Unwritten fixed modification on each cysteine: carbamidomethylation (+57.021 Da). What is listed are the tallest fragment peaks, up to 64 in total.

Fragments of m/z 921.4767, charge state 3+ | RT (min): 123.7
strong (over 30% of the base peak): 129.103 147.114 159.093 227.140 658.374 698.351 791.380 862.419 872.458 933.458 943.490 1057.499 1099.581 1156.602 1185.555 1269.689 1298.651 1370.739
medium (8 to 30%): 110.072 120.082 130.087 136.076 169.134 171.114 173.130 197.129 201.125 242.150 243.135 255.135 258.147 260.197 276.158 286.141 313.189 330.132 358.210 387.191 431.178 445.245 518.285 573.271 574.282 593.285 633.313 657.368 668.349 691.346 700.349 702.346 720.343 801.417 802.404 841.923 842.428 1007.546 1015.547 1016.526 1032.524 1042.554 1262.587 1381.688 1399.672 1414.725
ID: GN[Deamidated]NVIRPYTPVSDVNQSGEIDFVIK (15%); GNN[Deamidated]VIRPYTPVSDVNQSGEIDFVIK (5%); GNNVIRPYTPVSDVN[Deamidated]QSGEIDFVIK (5%); something unlisted (75%)
These differ only in where the modification sits.
Measured neutral mass: 2761.408 Da
Interpreted peaks (top candidate):
120.082: F immonium
129.103: y_1-H2O
130.087: y_1-NH3
136.076: Y immonium
147.114: y_1
260.197: y_2
1007.546: y_9
1016.526: b_9

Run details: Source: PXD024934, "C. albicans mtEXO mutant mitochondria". This sample is of Candida albicans origin. Sample details: material: isolated mitochondria; extract: FASP trypsin digest. Protein digestion was performed with trypsin. Instrument used: LTQ Orbitrap Elite. Fragmentation used: HCD.